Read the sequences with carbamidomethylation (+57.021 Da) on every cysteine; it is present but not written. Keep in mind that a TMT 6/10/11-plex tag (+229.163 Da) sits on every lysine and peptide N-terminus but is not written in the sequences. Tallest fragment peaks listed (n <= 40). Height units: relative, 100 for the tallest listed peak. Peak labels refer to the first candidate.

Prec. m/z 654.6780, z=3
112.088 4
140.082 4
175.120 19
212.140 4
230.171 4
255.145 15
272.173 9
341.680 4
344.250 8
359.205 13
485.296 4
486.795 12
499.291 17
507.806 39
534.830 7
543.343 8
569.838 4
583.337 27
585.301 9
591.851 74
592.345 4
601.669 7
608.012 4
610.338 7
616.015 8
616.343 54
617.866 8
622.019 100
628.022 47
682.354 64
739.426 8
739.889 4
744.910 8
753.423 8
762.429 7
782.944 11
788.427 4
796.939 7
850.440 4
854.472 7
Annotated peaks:
112.09	imm(R-NH3)
175.12	y1
230.17	cleaved tag
255.15	y2-NH3
272.17	y2
341.68	y6^2
359.21	y3
499.29	b7-NH3^2
507.81	b7^2
585.30	y5
591.85	b9-H3PO4^2
622.02	parent-H3PO4^3
682.35	y6
739.89	y14-H3PO4^2
753.42	b12-H3PO4^2
796.94	b13-H3PO4^2
850.44	y8-H3PO4
Interpretation: RAQTTARVS[Phospho]PPESPR
Conf.: very strong
Competing matches: none close
Modifications: phosphorylation on S9
Elemental formula: C76[13C]4H138N26[15N]O28P
Monoisotopic mass: 1961.0047 Da
Error: +3.8 ppm
Cleavages seen: 6 of 14
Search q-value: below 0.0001
Observed mass: 1961.012 Da

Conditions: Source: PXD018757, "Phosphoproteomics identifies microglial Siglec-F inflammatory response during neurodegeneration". This sample is of Mus musculus origin. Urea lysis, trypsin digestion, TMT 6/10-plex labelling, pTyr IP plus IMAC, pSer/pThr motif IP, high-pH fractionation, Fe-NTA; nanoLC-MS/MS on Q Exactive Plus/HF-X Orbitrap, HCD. The sample: method: TMT labelled, phosphopeptide enrichment, LC-MS/MS. Protein digestion was performed with trypsin. Spectra were acquired by HCD fragmentation.